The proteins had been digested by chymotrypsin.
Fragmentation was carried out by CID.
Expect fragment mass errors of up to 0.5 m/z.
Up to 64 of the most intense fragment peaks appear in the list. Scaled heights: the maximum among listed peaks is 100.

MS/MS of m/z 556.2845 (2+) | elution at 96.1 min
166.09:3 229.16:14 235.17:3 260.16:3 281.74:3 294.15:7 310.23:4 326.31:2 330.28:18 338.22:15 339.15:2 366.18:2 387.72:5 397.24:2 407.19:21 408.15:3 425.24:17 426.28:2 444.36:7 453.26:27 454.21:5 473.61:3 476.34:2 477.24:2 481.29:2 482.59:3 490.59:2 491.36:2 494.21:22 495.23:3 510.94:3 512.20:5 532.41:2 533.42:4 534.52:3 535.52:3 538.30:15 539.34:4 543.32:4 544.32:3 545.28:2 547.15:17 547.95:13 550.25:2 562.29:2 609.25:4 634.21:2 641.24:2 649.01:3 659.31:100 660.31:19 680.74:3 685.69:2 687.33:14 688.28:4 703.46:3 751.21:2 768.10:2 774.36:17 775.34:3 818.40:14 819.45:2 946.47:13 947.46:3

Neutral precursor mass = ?
From (m/z − 1.00728) × 2 we get 1110.554 Da.

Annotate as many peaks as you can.
y1 166.09; y2 294.15; y3 425.24; y4 562.29; y4^2 281.74; y5 659.31; y5^2 330.28; y6 774.36; y6^2 387.72; y7^2 444.36; b3 338.22; b4 453.26; b5 550.25; b6 687.33; b7 818.40; b8 946.47; y3-H2O 407.19; a3 310.23; parent-H2O^2 547.15; y3 M+1 426.28; b4 M+1 454.21; y5 M+1 660.31; b6 M+1 688.28; y6 M+1 775.34; b7 M+1 819.45; b8 M+1 947.46

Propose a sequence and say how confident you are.
[Gln->pyro-Glu]-QLLDPHMKF
Probability correct: 99%
Lower-ranked matches: none in contention

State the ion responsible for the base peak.
m/z 659.31 represents y5, namely the last 5 residues (PHMKF), charge 1+.